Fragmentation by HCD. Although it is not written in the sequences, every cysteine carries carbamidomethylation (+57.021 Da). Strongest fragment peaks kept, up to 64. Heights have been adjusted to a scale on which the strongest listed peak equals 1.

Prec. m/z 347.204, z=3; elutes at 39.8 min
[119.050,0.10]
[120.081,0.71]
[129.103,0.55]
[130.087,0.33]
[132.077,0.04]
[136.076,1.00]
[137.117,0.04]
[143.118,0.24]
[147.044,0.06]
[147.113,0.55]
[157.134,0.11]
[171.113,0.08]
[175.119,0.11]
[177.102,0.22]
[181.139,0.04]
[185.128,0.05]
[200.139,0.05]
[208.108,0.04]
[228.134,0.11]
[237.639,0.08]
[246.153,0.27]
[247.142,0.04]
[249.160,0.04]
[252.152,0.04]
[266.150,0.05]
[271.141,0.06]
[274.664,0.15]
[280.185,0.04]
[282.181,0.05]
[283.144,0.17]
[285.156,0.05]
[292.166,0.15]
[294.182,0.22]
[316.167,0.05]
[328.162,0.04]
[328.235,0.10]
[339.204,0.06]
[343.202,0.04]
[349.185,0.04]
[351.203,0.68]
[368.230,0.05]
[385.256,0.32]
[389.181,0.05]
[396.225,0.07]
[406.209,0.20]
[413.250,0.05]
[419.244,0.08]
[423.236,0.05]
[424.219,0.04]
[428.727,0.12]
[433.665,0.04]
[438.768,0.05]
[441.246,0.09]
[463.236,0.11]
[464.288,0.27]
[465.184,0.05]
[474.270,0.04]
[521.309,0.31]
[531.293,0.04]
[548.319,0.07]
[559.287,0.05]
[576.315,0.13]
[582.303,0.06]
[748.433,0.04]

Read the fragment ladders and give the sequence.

Precursor m/z 347.204, charge 3+, neutral mass 1038.590 Da.

Series: y; read from: C-terminus; start: water plus a proton (19.018):
y1 147.113: +128.095 = K
y2 294.182: +147.069 = F
y3 351.203: +57.021 = G
y4 464.288: +113.085 = L/I
y5 521.309: +57.021 = G
y7 748.433: +227.124 = possibly A + R, or L/I + N, or Q + V
Subtract the last y ion from the whole peptide (MH+): 291.16 = possibly K + Y

The b ions, taken from the N-terminus, build up from a proton (1.007):
b2 292.166: +291.159 = possibly K + Y
b3 406.209: +114.043 = N
b5 576.315: +170.106 = possibly A + V, or G + L/I

Across the two ladders, b 406.209 to the complement of y 521.309: 113.09 = L/I

So far the sequence reads [291.159]NLGLGFK, with masses in place of the unread parts. Leu and Ile weigh the same, so both are written L.

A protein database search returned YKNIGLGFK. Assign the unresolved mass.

YK accounts for the 291.159 gap (calc. 291.158).
The whole peptide comes to 1038.586 Da, against 1038.590 measured.

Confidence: almost certain, 99%
Fragment ions: 120.081 (immonium F); 129.103 (y(1)-H2O); 130.087 (y(1)-NH3); 136.076 (immonium Y); 143.118 (internal IG-CO); 147.113 (y(1)); 171.113 (internal IG); 200.139 (internal NI-CO); 228.134 (internal NI); 285.156 (internal NIG); 292.166 (b(2)); 294.182 (y(2)); 351.203 (y(3)); 389.181 (b(3)-NH3); 406.209 (b(3)); 413.250 (internal KNIG); 438.768 (y(8)++); 464.288 (y(4)); 521.309 (y(5)); 548.319 (a(5)); 559.287 (b(5)-NH3); 576.315 (b(5)); 748.433 (y(7))